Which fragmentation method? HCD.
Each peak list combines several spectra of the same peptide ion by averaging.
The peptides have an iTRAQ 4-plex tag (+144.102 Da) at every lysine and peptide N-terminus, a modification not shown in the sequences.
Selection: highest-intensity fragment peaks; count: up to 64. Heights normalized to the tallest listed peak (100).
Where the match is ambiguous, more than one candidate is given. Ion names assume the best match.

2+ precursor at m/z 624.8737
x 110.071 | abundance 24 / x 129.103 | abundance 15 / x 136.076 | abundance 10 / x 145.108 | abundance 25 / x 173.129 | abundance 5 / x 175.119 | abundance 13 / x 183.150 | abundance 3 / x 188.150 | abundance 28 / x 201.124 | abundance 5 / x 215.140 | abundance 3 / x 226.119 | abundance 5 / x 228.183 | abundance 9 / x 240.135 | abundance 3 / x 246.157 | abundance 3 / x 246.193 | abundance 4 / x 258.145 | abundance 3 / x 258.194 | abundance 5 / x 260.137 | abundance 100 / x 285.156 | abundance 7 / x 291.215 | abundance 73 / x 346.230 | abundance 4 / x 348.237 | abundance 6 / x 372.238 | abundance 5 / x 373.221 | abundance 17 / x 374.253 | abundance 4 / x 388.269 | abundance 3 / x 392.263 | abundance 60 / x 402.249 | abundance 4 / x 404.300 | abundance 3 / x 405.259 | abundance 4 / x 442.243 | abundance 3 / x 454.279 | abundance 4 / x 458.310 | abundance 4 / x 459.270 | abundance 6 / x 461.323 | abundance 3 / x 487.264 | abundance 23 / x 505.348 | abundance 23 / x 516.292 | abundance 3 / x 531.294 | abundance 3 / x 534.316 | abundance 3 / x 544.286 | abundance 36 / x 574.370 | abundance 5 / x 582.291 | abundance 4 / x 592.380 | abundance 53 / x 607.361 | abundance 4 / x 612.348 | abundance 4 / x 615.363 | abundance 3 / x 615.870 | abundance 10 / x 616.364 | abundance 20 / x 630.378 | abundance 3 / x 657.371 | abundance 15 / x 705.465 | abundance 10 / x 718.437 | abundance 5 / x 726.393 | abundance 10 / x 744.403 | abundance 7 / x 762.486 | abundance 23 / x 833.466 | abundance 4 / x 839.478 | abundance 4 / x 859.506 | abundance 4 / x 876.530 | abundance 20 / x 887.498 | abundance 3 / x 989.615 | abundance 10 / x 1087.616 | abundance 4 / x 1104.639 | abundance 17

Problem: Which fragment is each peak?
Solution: 291.22 -> y1+; 392.26 -> y2+; 505.35 -> y3+; 592.38 -> y4+; 705.47 -> y5+; 762.49 -> y6+; 876.53 -> y7+; 989.62 -> y8+; 260.14 -> b1+; 373.22 -> b2+; 487.26 -> b3+; 544.29 -> b4+; 657.37 -> b5+; 744.40 -> b6+; 374.25 -> y2-H2O+; 574.37 -> y4-H2O+; 859.51 -> y7-NH3+; 726.39 -> b6-H2O+; 839.48 -> b7-H2O+; 459.27 -> a3+; 516.29 -> a4+; 615.87 -> precursor-H2O++; 616.36 -> precursor-NH3++; 173.13 -> internal-LS-CO; 201.12 -> internal-LS; 215.14 -> internal-LT; 240.14 -> internal-GLS-H2O; 258.15 -> internal-GLS; 285.16 -> internal-ING; 145.11 -> tag ion

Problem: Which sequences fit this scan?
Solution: DINGLSLTK
Chance of being right: 0.99
Other possibilities: -

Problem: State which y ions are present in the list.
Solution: y1, y2, y3, y4, y5, y6, y7 and y8.